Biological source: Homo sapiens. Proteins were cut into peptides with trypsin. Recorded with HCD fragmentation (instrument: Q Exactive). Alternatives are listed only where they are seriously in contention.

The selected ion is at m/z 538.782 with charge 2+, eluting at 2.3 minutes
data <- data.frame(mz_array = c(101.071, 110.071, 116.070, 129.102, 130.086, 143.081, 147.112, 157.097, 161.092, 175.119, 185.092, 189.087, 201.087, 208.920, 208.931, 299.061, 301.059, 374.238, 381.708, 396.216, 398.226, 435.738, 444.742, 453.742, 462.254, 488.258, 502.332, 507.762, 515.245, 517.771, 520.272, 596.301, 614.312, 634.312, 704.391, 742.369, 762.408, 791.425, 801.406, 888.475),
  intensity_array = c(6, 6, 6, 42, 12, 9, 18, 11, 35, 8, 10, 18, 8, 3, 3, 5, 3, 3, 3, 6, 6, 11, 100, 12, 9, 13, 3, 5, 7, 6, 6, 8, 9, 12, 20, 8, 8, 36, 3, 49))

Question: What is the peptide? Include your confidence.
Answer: TSPSSDKVQK, very strong

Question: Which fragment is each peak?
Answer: {"147.112": "y1", "374.238": "y3", "502.332": "y4", "704.391": "y6", "791.425": "y7", "396.216": "y7++", "888.475": "y8", "444.742": "y8++", "488.258": "y9++", "189.087": "b2", "129.102": "y1-H2O", "130.086": "y1-NH3", "435.738": "y8-H2O++", "161.092": "a2", "157.097": "SP-CO internal", "185.092": "SP internal", "515.245": "PSSDK internal", "614.312": "PSSDKV internal", "101.071": "imm Q"}

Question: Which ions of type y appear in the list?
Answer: y1, y3, y4, y6, y7, y8 and y9.

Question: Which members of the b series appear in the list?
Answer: b2.